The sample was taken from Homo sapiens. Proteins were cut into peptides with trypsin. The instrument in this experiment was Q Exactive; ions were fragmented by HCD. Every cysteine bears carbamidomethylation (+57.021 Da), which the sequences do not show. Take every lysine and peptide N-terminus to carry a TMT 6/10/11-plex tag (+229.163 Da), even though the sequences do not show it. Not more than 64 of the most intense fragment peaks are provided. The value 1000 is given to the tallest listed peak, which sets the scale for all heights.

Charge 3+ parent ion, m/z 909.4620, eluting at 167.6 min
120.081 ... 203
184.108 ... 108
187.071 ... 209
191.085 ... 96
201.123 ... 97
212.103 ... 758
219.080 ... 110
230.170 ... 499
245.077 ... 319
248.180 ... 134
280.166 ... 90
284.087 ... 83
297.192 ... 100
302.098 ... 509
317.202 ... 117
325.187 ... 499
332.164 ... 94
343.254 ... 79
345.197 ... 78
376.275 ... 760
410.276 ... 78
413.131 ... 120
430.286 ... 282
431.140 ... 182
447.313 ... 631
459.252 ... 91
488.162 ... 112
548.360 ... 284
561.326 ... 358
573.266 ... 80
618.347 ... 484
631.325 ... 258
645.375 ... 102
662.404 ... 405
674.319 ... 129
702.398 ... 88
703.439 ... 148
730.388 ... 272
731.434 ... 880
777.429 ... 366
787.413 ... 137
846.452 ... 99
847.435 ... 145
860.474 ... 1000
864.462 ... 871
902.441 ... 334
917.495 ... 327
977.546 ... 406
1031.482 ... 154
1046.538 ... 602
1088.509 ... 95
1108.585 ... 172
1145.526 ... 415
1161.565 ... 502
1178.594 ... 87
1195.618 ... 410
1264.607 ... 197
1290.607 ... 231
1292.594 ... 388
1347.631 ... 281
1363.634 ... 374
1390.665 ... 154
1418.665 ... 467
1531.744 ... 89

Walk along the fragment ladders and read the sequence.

Taking the precursor at m/z 909.4620 with its charge of 3+, we get a neutral mass of 2725.364 Da.

y ladder, read from the C-terminal end, beginning with water plus a proton (19.018):
y1 376.275: +357.257 = K(+229.16)
y2 447.313: +71.038 = A
y3 548.360: +101.047 = T
y4 662.404: +114.044 = N
y5 777.429: +115.025 = D
y6 864.462: +87.033 = S
y7 977.546: +113.084 = L/I
y8 1108.585: +131.039 = M
y9 1195.618: +87.033 = S
From the last y ion to the intact peptide (MH+): 1530.75 = an unassigned stretch

b ions, from the N-terminus, starting at a proton (1.007):
b1 317.202: +316.195 = S with the terminal +229.16
b2 430.286: +113.084 = L/I
b3 561.326: +131.040 = M
b4 618.347: +57.021 = G
b5 731.434: +113.087 = L/I
b6 860.474: +129.040 = E
b7 917.495: +57.021 = G
b8 1046.538: +129.043 = E
b9 1161.565: +115.027 = D
b10 1290.607: +129.042 = E
b11 1347.631: +57.024 = G
b12 1418.665: +71.034 = A
b13 1531.744: +113.079 = L/I

The matched sequence, SIMGLEGEDEGAISMLSDNTAK, has a theoretical mass of 2725.356 Da. These steps cannot tell L from I.

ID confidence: secure, 99%
Fragment matches:
| m/z | ion |
|---|---|
| 187.071 | int EG |
| 191.085 | int SM-CO |
| 201.123 | int IS |
| 219.080 | int SM |
| 230.170 | whole tag |
| 245.077 | int ED |
| 284.087 | int GED-H2O |
| 302.098 | int GED |
| 317.202 | b1 |
| 332.164 | int ISM |
| 376.275 | y1 |
| 430.286 | b2 |
| 431.140 | int EGED |
| 447.313 | y2 |
| 548.360 | y3 |
| 561.326 | b3 |
| 618.347 | b4 |
| 645.375 | y4-NH3 |
| 662.404 | y4 |
| 703.439 | a5 |
| 731.434 | b5 |
| 777.429 | y5 |
| 846.452 | y6-H2O |
| 847.435 | y6-NH3 |
| 860.474 | b6 |
| 864.462 | y6 |
| 917.495 | b7 |
| 977.546 | y7 |
| 1046.538 | b8 |
| 1108.585 | y8 |
| 1161.565 | b9 |
| 1178.594 | y9-NH3 |
| 1195.618 | y9 |
| 1290.607 | b10 |
| 1347.631 | b11 |
| 1390.665 | a12 |
| 1418.665 | b12 |
| 1531.744 | b13 |